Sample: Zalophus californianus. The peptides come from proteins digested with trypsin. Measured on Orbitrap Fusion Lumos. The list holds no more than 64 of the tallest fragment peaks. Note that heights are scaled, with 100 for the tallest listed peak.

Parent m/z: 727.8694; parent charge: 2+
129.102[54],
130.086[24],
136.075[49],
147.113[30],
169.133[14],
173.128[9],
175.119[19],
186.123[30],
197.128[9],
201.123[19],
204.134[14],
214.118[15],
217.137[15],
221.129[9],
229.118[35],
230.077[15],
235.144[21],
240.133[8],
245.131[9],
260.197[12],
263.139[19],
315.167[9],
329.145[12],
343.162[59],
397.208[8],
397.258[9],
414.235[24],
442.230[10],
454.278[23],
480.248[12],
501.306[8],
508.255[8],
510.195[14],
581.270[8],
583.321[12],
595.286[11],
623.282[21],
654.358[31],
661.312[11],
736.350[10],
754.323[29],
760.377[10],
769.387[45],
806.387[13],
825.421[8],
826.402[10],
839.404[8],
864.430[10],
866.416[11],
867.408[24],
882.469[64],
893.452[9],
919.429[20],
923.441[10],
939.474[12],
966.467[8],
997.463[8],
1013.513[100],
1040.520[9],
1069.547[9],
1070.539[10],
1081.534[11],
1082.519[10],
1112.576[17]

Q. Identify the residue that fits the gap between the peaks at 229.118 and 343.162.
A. A residue mass of 114.043, that of asparagine (N), matches the observed gap of 114.044.

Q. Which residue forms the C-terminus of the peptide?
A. It is lysine (K).

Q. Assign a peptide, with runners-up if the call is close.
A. LDNVMLDAEGHIK (99%)

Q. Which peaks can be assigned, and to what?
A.
1013.513	y9
882.469	y8
343.162	b3
129.102	y1-H2O
769.387	y7
229.118	b2
654.358	y6
147.113	y1
186.123	int NV-CO
414.235	a4
130.086	y1-NH3
454.278	y4
201.123	a2
1112.576	y10
217.137	int ML-CO
214.118	int NV
230.077	int DN
329.145	int DNV
583.321	y5
260.197	y2
442.230	b4
315.167	a3
245.131	int ML
397.258	y3

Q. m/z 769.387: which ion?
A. m/z 769.387 corresponds to y7, i.e. the last 7 residues (DAEGHIK), charge 1+.

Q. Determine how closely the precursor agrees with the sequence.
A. Against the calculated m/z of 727.8690, the error is +0.5 ppm.

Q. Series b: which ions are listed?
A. b2, b3 and b4.